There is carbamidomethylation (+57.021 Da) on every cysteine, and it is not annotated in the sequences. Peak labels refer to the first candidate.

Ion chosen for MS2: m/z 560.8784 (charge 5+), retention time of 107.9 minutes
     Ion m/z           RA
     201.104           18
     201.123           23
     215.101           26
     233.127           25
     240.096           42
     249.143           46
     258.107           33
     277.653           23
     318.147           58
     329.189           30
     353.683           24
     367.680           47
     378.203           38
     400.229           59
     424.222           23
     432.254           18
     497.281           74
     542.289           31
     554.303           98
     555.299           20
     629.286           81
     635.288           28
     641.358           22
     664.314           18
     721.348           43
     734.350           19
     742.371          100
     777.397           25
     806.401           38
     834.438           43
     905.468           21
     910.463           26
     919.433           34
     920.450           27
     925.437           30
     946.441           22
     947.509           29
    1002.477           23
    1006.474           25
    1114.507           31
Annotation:
329.189 y3
400.229 y4
497.281 y5
249.143 y5++
554.303 y6
277.653 y6++
910.463 y10
664.314 b7
777.397 b8
1002.477 b21++
240.096 internal P(ox)GS-H2O
258.107 internal P(ox)GS
Putative IDs:
* GHNGLQGLP(ox)GLAGHHGDQGAP(ox)GSVGPAGPR (speculative, 35%)
* another sequence or form (fair, 65%)
Measured neutral mass: 2799.356 Da

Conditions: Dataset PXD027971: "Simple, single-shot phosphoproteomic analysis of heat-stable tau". Species listed for the study: Macaca mulatta and Rattus norvegicus. Conditions of this sample: material: dorsolateral prefrontal cortex; time: 15.5 years of age; age group: young; extract: heat-stable fraction, total lysate (unenriched). Proteolysis was carried out with trypsin. Run on Q Exactive.